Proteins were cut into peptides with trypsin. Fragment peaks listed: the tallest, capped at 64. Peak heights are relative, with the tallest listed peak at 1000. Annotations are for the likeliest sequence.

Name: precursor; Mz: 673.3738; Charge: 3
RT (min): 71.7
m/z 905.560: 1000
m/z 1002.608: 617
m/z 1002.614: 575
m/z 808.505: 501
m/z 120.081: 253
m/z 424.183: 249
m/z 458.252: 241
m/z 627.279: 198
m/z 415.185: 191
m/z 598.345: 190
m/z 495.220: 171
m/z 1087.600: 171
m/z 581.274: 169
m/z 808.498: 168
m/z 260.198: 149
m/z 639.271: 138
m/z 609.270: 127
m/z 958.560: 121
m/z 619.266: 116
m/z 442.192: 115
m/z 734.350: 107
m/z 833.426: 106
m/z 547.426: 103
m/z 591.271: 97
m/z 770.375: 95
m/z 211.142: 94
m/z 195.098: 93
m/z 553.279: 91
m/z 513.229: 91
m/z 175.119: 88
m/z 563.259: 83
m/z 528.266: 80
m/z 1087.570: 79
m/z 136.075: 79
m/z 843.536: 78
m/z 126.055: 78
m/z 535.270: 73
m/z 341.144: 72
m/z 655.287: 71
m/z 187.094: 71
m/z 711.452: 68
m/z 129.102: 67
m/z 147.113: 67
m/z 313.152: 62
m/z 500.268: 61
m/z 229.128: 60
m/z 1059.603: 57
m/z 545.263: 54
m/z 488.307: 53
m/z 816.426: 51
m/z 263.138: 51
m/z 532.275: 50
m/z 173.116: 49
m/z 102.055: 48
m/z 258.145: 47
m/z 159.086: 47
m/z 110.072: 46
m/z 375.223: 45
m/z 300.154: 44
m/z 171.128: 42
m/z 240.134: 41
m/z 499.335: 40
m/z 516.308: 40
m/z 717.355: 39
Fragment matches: 175.119 -> y1 +R; 711.452 -> y7; 808.505 -> y8 +P; 905.560 -> y9 +P; 1002.608 -> y10 +P; 341.144 -> b4; 442.192 -> b5 +T; 513.229 -> b6 +A; 770.375 -> b9 +SGI; 424.183 -> b5-H2O; 495.220 -> b6-H2O; 639.271 -> b8-H2O; 313.152 -> a4; 240.134 -> AAP internal; 258.145 -> SGI internal; 120.081 -> imm F
Peptide: (pyro)-QTGATASGIFVPPPIAAPAIR - 0.90
PTMs: cyclisation to pyroglutamate on the N-terminus | Theoretical neutral mass: 2017.0997 Da | Precursor mass error: -0.0 ppm | Share of listed intensity explained: 43% | Backbone bonds with an ion: 9 of 20 | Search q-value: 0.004 | Observed mass: 2017.100 Da | Order not fixed by the main ion series: Q1-A4, S7-I9, F10-V11, I15-I20